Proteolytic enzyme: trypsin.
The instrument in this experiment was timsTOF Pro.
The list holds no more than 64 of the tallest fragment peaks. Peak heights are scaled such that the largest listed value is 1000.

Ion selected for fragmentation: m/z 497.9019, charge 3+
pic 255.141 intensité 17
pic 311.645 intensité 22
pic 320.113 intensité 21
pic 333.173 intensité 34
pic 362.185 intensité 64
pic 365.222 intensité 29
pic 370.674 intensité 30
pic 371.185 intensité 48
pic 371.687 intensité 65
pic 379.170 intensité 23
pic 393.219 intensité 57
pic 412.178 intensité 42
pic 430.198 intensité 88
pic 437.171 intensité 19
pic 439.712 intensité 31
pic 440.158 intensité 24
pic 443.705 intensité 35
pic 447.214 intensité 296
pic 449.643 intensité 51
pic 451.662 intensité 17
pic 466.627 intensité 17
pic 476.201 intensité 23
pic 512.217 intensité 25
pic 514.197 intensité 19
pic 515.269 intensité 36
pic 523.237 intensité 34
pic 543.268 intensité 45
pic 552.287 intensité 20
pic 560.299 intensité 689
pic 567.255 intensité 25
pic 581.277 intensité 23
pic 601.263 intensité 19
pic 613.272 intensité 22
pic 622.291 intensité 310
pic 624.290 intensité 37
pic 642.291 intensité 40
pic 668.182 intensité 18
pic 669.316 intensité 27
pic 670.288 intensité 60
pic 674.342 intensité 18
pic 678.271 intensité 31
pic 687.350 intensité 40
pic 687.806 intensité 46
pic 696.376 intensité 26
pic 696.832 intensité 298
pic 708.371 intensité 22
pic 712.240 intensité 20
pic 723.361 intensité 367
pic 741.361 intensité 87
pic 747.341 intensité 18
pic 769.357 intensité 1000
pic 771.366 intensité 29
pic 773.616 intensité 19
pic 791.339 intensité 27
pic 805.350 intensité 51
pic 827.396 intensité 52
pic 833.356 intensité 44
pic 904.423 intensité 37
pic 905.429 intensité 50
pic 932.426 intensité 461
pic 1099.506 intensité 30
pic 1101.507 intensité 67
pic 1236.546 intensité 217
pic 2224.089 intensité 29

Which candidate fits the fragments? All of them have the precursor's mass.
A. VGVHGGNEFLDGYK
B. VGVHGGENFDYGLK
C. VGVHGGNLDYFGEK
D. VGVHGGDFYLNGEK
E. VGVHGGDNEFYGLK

Answer: D

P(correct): 0.90
Peak assignments: b8 = 769.357, y5 = 560.299, b9 = 932.426, y6 = 723.361, b7 = 622.291, y13++ = 696.832, y4 = 447.214, y11 = 1236.546, y4-NH3 = 430.198, a8 = 741.361, y6++ = 362.185, b4 = 393.219, y13-H2O++ = 687.806, y5-NH3 = 543.268, a9 = 904.423, y3 = 333.173, y10 = 1099.506, b7++ = 311.645